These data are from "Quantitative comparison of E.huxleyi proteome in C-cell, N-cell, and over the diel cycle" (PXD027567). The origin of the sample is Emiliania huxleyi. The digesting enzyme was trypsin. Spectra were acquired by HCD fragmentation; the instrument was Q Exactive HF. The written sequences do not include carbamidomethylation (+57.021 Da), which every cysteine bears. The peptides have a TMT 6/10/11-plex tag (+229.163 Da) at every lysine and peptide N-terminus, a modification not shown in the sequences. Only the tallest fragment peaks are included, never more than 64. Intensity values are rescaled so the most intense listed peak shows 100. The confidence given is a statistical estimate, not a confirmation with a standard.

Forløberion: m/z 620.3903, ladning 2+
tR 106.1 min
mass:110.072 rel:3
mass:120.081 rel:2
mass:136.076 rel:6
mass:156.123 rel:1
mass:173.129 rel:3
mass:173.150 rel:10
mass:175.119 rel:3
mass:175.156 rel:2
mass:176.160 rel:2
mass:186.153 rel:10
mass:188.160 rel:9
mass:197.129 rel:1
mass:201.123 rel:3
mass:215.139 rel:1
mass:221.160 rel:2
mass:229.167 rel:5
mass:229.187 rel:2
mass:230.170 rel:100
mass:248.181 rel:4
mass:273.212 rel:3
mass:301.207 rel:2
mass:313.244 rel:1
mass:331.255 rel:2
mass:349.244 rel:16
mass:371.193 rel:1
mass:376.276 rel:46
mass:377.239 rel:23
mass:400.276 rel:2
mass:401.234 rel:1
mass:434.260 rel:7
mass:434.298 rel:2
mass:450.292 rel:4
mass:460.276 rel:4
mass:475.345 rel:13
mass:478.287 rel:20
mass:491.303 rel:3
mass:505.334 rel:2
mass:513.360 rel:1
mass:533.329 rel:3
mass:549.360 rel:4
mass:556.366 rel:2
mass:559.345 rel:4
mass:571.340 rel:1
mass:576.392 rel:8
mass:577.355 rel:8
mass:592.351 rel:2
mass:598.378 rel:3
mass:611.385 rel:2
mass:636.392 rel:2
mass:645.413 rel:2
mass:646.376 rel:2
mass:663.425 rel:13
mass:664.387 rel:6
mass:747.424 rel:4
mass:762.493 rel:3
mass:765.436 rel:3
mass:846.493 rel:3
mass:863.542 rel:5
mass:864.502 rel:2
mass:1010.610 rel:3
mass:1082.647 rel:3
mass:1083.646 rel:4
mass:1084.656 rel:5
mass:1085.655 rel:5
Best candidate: FTVSTVK
Confidence in the match: 0.99
Mods: only the fixed ones
Chemical formula: C52[13C]8H100N10[15N]2O15
Calculated monoisotopic mass: 1238.7640 Da
Share of listed intensity explained: 72%
Backbone bonds with an ion: 6 of 6
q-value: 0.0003
Neutral mass: 1238.766 Da
Stretches of unproven order: none
Peaks accounted for:
| m/z | ion |
|---|---|
| 376.276 | y1 |
| 475.345 | y2 |
| 576.392 | y3 |
| 663.425 | y4 |
| 762.493 | y5 |
| 863.542 | y6 |
| 377.239 | b1 |
| 478.287 | b2 |
| 577.355 | b3 |
| 664.387 | b4 |
| 765.436 | b5 |
| 864.502 | b6 |
| 645.413 | y4-H2O |
| 460.276 | b2-H2O |
| 559.345 | b3-H2O |
| 646.376 | b4-H2O |
| 747.424 | b5-H2O |
| 846.493 | b6-H2O |
| 349.244 | a1 |
| 450.292 | a2 |
| 549.360 | a3 |
| 636.392 | a4 |
| 611.385 | precursor-H2O²⁺ |
| 173.129 | int(TV-CO) |
| 201.123 | int(TV) |
| 120.081 | imm. F |
| 230.170 | whole tag |